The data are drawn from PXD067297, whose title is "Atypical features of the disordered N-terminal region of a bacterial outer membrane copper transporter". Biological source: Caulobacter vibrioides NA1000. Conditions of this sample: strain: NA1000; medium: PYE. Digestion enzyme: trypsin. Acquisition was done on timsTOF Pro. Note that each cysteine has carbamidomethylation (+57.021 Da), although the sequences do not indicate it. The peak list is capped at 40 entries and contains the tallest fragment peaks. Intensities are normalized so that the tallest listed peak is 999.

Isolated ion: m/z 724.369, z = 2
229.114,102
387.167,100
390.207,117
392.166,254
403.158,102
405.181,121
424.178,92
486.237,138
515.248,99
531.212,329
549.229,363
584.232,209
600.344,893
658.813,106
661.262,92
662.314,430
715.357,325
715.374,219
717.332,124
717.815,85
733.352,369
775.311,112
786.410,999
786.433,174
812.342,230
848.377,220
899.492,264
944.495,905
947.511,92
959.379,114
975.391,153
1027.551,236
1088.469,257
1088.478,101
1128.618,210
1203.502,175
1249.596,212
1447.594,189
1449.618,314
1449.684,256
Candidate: FGDTQIADPLNTR, strong, 90%
Modified residues: none
Formula: C62H98N18O22
Theoretical neutral mass: 1446.7103 Da
Matched intensity: 46%
Cleavages seen: 6 of 12
Protein match: TonB dependent receptor (CCNA_03615, A0A0H3CDK2)
Position in protein: 135-147
Observed mass: 1446.723 Da
Fragment matches: y3 390.207; y5 600.344; y6 715.374; y7 786.410; y8 899.492; y9 1027.551; b5 549.229; b6 662.314; b7 733.352; b8 848.377; b4-H2O 403.158; precursor-H2O²⁺ 715.357